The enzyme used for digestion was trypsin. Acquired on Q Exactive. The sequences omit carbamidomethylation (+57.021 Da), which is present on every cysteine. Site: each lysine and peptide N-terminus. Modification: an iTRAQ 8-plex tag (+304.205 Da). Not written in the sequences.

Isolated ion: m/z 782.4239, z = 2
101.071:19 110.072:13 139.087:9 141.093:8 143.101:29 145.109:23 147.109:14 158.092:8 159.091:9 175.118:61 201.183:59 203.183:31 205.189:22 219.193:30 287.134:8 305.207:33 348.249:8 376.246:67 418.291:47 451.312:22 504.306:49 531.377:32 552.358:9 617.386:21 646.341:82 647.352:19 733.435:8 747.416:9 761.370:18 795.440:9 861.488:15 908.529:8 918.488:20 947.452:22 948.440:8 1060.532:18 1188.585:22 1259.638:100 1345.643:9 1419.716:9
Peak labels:
mz,ion
175.118,y1
646.341,y6
761.370,y7
947.452,y8
1060.532,y9
1188.585,y10
376.246,b1
504.306,b2
617.386,b3
918.488,b5
158.092,y1-NH3
287.134,y2-NH3
348.249,a1
101.071,imm Q
159.091,imm W
305.207,whole tag
Matches:
  AQIWDTAGLER (firm)
Molecular formula: C62[13C]7H110N19[15N]O21
Cleavages seen: 6 of 10
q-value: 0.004
Order taken from the database: T6-E10